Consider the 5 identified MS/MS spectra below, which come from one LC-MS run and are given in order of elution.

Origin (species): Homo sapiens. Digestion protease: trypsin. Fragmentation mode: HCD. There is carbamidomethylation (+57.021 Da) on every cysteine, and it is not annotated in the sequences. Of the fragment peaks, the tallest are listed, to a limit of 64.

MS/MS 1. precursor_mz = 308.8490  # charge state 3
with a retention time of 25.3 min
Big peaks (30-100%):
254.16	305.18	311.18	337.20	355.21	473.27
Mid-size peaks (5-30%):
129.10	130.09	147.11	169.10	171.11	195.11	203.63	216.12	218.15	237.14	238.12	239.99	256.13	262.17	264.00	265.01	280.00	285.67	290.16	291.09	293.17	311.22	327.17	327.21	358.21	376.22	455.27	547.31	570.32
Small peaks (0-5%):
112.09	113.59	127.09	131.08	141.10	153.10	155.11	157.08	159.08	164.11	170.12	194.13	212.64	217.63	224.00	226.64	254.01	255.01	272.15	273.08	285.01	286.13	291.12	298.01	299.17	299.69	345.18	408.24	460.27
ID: RPTPPASAK
Estimated probability: 0.99
Formula: C40H69N13O12
Precursor mass error: +6.8 ppm
Bonds covered: 7 of 8
Fragment matches: y_1 147.11; y_2 218.15; y_3 305.18; y_4 376.22; y_5 473.27; y_5(2+) 237.14; y_6 570.32; y_6(2+) 285.67; b_2 254.16; b_3 355.21; b_4(2+) 226.64; y_1-H2O 129.10; y_1-NH3 130.09; y_4-H2O 358.21; y_5-H2O 455.27; b_3-H2O 337.20; b_4-H2O(2+) 217.63; a_3 327.21; internal AS-CO 131.08; internal PA-CO 141.10; internal AS 159.08; internal PA 169.10; internal PP 195.11; internal PAS-H2O 238.12; internal PAS 256.13; internal PASA 327.17; Imm-R-NH3 112.09

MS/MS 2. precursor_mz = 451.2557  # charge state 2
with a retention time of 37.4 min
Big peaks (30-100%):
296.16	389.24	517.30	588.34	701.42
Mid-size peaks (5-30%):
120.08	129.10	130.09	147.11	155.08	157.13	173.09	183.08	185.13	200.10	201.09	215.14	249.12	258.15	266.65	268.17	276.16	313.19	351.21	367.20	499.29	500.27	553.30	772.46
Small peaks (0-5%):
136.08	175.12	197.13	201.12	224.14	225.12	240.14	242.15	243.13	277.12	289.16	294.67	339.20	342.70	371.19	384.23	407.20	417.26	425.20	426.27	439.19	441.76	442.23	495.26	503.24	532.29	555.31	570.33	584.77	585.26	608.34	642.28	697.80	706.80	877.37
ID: Q(deam)ALAQLEK
Estimated probability: 0.99
Formula: C39H68N10O14
Precursor mass error: +5.8 ppm
Bonds covered: 7 of 7
Fragment matches: y_1 147.11; y_2 276.16; y_3 389.24; y_4 517.30; y_5 588.34; y_5(2+) 294.67; y_6 701.42; y_6(2+) 351.21; y_7 772.46; b_2 201.09; y_1-H2O 129.10; y_1-NH3 130.09; y_2-H2O 258.15; y_4-H2O 499.29; y_4-NH3 500.27; y_5-H2O 570.33; y_6-NH3(2+) 342.70; b_2-H2O 183.08; b_3-H2O 296.16; b_4-H2O 367.20; b_5-H2O 495.26; b_6-H2O 608.34; a_2 173.09; internal AL-CO 157.13; internal AL 185.13; internal AQ 200.10; internal LE-CO 215.14; internal LE-H2O 225.12; internal QL 242.15; internal LE 243.13; internal LAQ 313.19; internal QLE 371.19; internal ALAQ 384.23; internal LAQL 426.27

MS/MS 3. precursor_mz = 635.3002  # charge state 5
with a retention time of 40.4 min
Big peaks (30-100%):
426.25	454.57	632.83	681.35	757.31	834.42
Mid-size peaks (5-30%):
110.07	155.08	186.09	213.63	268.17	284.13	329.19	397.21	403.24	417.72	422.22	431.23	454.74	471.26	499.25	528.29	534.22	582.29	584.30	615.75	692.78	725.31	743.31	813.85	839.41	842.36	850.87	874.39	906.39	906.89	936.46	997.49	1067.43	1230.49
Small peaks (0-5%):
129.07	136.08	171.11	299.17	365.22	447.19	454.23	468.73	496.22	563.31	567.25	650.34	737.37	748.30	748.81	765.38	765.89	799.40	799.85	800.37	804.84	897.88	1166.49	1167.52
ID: ATGEHASM(ox)HEYPGELGQPPGLYPSSHPPGR
Estimated probability: 0.99
Formula: C138H202N40O45S
Precursor mass error: +5.6 ppm
Bonds covered: 18 of 29
Fragment matches: y_3 329.19; y_4 426.25; y_4(2+) 213.63; y_5 563.31; y_6 650.34; y_7 737.37; y_8 834.42; y_8(2+) 417.72; y_9 997.49; y_9(2+) 499.25; y_11(2+) 584.30; y_12(2+) 632.83; y_12(3+) 422.22; y_13(2+) 681.35; y_13(3+) 454.57; b_5 496.22; b_6 567.25; b_10 1067.43; b_10(2+) 534.22; b_11 1230.49; b_11(2+) 615.75; b_13(2+) 692.78; b_14(2+) 757.31; b_15(2+) 813.85; b_16(2+) 842.36; b_17(2+) 906.39; y_15-NH3(2+) 765.38; b_2-H2O 155.08; b_11-CH4SO 1166.49; b_14-H2O(2+) 748.30; b_15-H2O(2+) 804.84; b_17-NH3(2+) 897.88; internal LG 171.11; internal GQ 186.09; internal PGL 268.17; internal PGE 284.13; internal LGQ 299.17; internal PPGL 365.22; internal PGEL 397.21; internal PGLY 431.23; internal EYPG 447.19; internal PGELG 454.23; internal PPGLY 528.29; internal PGELGQ 582.29; Imm-H 110.07; Imm-Y 136.08; b_14-H2O(2+)+i 748.81; y_15-NH3(2+)+i 765.89; b_17(2+)+i 906.89

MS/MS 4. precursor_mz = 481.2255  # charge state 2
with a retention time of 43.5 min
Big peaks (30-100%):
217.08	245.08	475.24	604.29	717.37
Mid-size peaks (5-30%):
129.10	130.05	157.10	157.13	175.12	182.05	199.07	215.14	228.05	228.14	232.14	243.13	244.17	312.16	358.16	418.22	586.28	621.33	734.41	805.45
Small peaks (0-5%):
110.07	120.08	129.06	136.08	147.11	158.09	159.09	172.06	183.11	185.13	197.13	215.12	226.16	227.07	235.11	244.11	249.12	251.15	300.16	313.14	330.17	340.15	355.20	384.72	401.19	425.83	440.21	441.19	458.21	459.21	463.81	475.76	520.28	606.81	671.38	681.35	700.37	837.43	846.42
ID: N(deam)ELEGWGR
Estimated probability: 0.99
Formula: C41H60N12O15
Precursor mass error: +6.6 ppm
Bonds covered: 7 of 7
Fragment matches: y_1 175.12; y_2 232.14; y_3 418.22; y_4 475.24; y_5 604.29; y_6 717.37; y_7 846.42; b_2 245.08; b_3 358.16; y_1-NH3 158.09; y_2-NH3 215.12; y_3-NH3 401.19; y_4-NH3 458.21; y_5-H2O 586.28; b_2-H2O 227.07; b_2-NH3 228.05; b_3-H2O 340.15; a_2 217.08; a_3 330.17; internal EL-CO 215.14; internal EL 243.13; internal GW 244.11; internal LEG 300.16; Imm-W 159.09

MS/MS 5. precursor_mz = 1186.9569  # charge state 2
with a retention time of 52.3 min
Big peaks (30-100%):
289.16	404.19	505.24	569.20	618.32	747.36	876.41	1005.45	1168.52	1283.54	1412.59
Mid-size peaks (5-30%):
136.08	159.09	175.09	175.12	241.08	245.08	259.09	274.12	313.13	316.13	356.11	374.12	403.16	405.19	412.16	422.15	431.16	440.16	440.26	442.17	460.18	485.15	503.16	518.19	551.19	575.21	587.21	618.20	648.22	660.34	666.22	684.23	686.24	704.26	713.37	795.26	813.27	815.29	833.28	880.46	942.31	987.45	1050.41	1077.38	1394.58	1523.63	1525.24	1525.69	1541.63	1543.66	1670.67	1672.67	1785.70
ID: QGSWEDEEEDYEEELTDNR
Estimated probability: 0.90
Formula: C97H137N25O45
Precursor mass error: -8.8 ppm
Bonds covered: 14 of 18
Fragment matches: y_1 175.12; y_2 289.16; y_3 404.19; y_4 505.24; y_5 618.32; y_6 747.36; y_7 876.41; y_8 1005.45; y_9 1168.52; y_10 1283.54; y_11 1412.59; y_12 1541.63; y_13 1670.67; y_14 1785.70; y_8-H2O 987.45; y_11-H2O 1394.58; y_12-H2O 1523.63; b_4-NH3 442.17; b_6-NH3 686.24; b_7-NH3 815.29; internal EE-H2O 241.08; internal ED 245.08; internal EE 259.09; internal SW 274.12; internal WE 316.13; internal EDE-H2O 356.11; internal EDE 374.12; internal SWE 403.16; internal WED 431.16; internal GSWE 460.18; internal EDEE 503.16; internal SWED 518.19; Imm-Y 136.08; Imm-W 159.09